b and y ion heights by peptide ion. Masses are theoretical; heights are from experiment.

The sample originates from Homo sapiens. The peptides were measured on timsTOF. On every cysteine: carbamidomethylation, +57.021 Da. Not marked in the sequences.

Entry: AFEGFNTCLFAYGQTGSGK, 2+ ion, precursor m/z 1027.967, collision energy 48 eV
348.188(1.00) = y4
449.235(0.43) = y5
1015.484(0.38) = y10
868.416(0.36) = y9
634.315(0.34) = y7
1040.451(0.33) = b9
666.288(0.26) = b6
797.379(0.25) = y8
405.177(0.08) = b4

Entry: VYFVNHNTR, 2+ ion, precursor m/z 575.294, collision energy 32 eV
641.311(1.00) = y5
740.380(0.89) = y6
887.448(0.71) = y7
390.210(0.56) = y3
527.268(0.54) = y4
263.139(0.50) = b2
410.207(0.27) = b3
1050.512(0.15) = y8

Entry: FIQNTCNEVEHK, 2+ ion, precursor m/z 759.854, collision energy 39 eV
1130.490(1.00) = y9
389.218(0.46) = b3
755.368(0.46) = y6
915.399(0.44) = y7
512.283(0.34) = y4
1016.447(0.32) = y8

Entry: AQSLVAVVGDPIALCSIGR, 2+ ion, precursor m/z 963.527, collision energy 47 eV
768.461(1.00) = b8
592.287(0.98) = y5
825.483(0.98) = b9
986.545(0.98) = y9
1257.662(0.82) = y12
432.257(0.81) = y4
400.219(0.80) = b4
287.135(0.79) = b3
1158.594(0.76) = y11
1221.684(0.68) = b13
570.325(0.65) = b6
705.371(0.64) = y6
1101.572(0.64) = y10
1427.767(0.64) = y14
499.287(0.58) = b5
669.393(0.54) = b7
776.408(0.52) = y7
940.510(0.46) = b10
1356.730(0.39) = y13

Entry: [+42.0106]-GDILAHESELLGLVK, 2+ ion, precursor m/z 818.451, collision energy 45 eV
778.373(1.00) = b7
1220.616(0.98) = b11
512.271(0.90) = b5
328.150(0.85) = b3
441.234(0.85) = b4
416.287(0.83) = y4
246.181(0.80) = y2
994.448(0.76) = b9
987.572(0.60) = y9
649.330(0.58) = b6
1195.668(0.53) = y11
858.529(0.51) = y8
1277.637(0.45) = b12
1390.721(0.40) = b13
359.265(0.39) = y3
529.371(0.36) = y5
1308.752(0.32) = y12
865.405(0.31) = b8
1107.532(0.31) = b10
1124.631(0.24) = y10
771.497(0.10) = y7

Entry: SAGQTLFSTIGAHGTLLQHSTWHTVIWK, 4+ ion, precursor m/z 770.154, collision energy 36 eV
1093.087(1.00) = y19^2
636.323(0.89) = b13^2
893.436(0.80) = b9
333.192(0.71) = y2
972.516(0.68) = y16^2
1260.661(0.66) = y22^2
711.867(0.56) = y11^2
903.986(0.54) = y15^2
445.204(0.47) = b5
646.392(0.45) = y5
705.357(0.45) = b7
783.451(0.45) = y6
771.899(0.44) = b16^2
344.156(0.41) = b4
558.288(0.41) = b6
1036.545(0.37) = y18^2
969.531(0.35) = y7
1157.610(0.35) = y9
1187.127(0.30) = y21^2

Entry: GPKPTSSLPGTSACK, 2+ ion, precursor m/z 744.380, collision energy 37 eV
380.229(1.00) = b4
655.341(0.67) = b7
1205.583(0.66) = y12
568.309(0.44) = b6
768.425(0.29) = b8
720.334(0.25) = y7
833.419(0.20) = y8